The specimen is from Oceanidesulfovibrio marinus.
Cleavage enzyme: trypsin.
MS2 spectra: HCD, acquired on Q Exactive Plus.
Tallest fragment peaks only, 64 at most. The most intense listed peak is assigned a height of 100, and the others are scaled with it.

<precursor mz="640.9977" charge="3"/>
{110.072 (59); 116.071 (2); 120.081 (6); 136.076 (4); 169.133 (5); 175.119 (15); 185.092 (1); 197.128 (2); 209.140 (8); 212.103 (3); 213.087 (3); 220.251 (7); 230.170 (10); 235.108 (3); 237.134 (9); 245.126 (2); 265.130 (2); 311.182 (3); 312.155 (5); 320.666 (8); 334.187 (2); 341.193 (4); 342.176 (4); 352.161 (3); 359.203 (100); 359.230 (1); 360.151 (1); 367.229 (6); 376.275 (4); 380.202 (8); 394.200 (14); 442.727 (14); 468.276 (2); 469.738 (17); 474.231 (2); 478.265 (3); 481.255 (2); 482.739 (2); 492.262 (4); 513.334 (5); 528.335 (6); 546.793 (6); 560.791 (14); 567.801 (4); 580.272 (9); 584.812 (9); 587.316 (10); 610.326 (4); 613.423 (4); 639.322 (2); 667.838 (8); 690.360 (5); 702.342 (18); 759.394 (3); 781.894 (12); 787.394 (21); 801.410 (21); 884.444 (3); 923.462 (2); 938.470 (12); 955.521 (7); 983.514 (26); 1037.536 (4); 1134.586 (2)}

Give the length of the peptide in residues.
Residue count: 15.

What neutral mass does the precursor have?
Result 1919.971 Da; calc: (m/z − 1.00728) × 3.

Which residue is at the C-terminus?
R (arginine).

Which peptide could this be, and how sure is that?
[+229.1629]-HTGDFPVHVDIDPSR (prob. 99%)

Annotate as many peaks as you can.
{"y3": 359.203, "immonium H": 110.072, "b7": 983.514, "b5": 787.394, "y7": 801.410, "y6": 702.342, "y8 2+": 469.738, "y1": 175.119, "b6 2+": 442.727, "b8 2+": 560.791, "b5 2+": 394.200, "y8": 938.470, "b12 2+": 781.894, "intact tag": 230.170, "y5": 587.316, "internal-VH": 237.134, "b4 2+": 320.666, "internal-VH-CO": 209.140, "b10 2+": 667.838, "a7": 955.521, "immonium F": 120.081, "b1": 367.229, "internal-PV-CO": 169.133, "y9": 1037.536, "y3-NH3": 342.176, "y3-H2O": 341.193, "b7 2+": 492.262, "y10 2+": 567.801, "b9 2+": 610.326, "b6": 884.444, "internal-HVD": 352.161, "a5": 759.394, "internal-DP": 213.087, "y2-NH3": 245.126, "b2": 468.276, "y4": 474.231, "internal-PVH": 334.187, "y10": 1134.586, "internal-PV": 197.128, "internal-FPVH": 481.255, "internal-PS": 185.092}

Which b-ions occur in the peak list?
b1, b2, b4, b5, b6, b7, b8, b9, b10 and b12.

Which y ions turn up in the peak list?
y1, y3, y4, y5, y6, y7, y8, y9 and y10.